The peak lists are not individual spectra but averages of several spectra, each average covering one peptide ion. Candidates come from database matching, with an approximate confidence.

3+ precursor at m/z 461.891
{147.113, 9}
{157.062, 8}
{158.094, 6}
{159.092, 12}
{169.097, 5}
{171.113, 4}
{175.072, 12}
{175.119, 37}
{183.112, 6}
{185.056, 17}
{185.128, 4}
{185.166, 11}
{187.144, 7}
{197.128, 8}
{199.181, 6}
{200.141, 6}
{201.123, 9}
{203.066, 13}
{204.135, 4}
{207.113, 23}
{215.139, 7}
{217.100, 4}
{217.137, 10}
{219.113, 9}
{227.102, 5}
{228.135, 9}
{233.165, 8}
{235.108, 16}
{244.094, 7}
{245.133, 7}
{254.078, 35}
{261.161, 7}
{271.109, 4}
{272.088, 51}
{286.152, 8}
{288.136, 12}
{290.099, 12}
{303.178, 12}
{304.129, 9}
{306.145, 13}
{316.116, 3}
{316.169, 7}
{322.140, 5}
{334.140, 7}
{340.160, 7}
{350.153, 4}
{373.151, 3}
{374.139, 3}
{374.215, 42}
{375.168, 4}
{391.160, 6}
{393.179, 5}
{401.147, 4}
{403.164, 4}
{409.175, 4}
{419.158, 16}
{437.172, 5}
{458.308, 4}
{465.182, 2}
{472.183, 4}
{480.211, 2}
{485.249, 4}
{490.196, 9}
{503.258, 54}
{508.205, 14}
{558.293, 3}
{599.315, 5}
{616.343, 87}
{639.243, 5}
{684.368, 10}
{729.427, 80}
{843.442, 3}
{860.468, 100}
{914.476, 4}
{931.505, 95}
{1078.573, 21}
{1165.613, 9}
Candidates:
  DSSFAM(+15.99)LLEAQR: near certain
Matched intensity: 54%
Bond coverage: 10 of 11
Protein: Glutathione synthetase (gshB, P04425)
Order not shown by the fragments: D1-S2
Peak assignments:
- 175.12: y1
- 303.18: y2
- 374.22: y3
- 503.26: y4
- 616.34: y5
- 729.43: y6
- 203.07: b2
- 290.10: b3
- 437.17: b4
- 508.21: b5
- 158.09: y1-NH3
- 286.15: y2-NH3
- 485.25: y4-H2O
- 599.32: y5-NH3
- 185.06: b2-H2O
- 272.09: b3-H2O
- 419.16: b4-H2O
- 490.20: b5-H2O
- 175.07: a2
- 409.18: a4
- 480.21: a5
- 207.11: SF-CO internal
- 217.10: SF-H2O internal
- 219.11: FA internal
- 235.11: SF internal
- 288.14: SFA-H2O internal
- 304.13: SSF-H2O internal
- 306.15: SFA internal
- 322.14: SSF internal
- 393.18: SSFA internal

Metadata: The sample comes from Escherichia coli. Method used for fragmentation: HCD.